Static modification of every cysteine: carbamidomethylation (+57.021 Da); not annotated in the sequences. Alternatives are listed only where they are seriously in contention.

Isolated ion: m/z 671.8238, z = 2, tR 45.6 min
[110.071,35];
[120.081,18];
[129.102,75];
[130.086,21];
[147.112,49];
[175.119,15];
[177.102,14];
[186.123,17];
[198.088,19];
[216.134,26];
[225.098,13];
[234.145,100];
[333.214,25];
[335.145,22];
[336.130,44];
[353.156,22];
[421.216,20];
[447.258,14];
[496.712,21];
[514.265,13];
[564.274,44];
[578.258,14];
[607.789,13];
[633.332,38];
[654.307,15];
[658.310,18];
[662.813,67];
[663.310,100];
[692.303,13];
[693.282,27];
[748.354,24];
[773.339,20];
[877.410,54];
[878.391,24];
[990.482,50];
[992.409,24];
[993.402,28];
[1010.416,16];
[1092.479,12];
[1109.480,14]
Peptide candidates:
- QSHLEDWNVSK [0.99]
Mods: none
Molecular formula: C58H87N17O20
Calculated mass: 1341.6313 Da
Bond coverage: 10 of 10
Protein's organism: Bacillus atrophaeus
Residues whose order the peaks leave open: none
Assigned peaks:
- 110.071: immonium H
- 129.102: y(1)-H2O
- 130.086: y(1)-NH3
- 147.112: y(1)
- 198.088: b(2)-H2O
- 216.134: y(2)-H2O
- 225.098: internal-SH
- 234.145: y(2)
- 333.214: y(3)
- 335.145: b(3)-H2O
- 336.130: b(3)-NH3
- 353.156: b(3)
- 447.258: y(4)
- 496.712: b(8)-H2O++
- 564.274: y(9)++
- 578.258: b(5)-NH3
- 607.789: y(10)++
- 633.332: y(5)
- 662.813: p-H2O++
- 663.310: p-NH3++
- 692.303: b(6)-H2O
- 693.282: b(6)-NH3
- 748.354: y(6)
- 877.410: y(7)
- 878.391: b(7)-H2O
- 990.482: y(8)
- 992.409: b(8)-H2O
- 993.402: b(8)-NH3
- 1010.416: b(8)
- 1092.479: b(9)-NH3
- 1109.480: b(9)

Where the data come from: Origin (species): Bacillus atrophaeus ATCC 9372. Sample details: strain: ATCC 9372; material: spores; extract: SDS-PAGE single band, trypsin digest. Proteolytic enzyme: trypsin. Instrument: Q Exactive HF.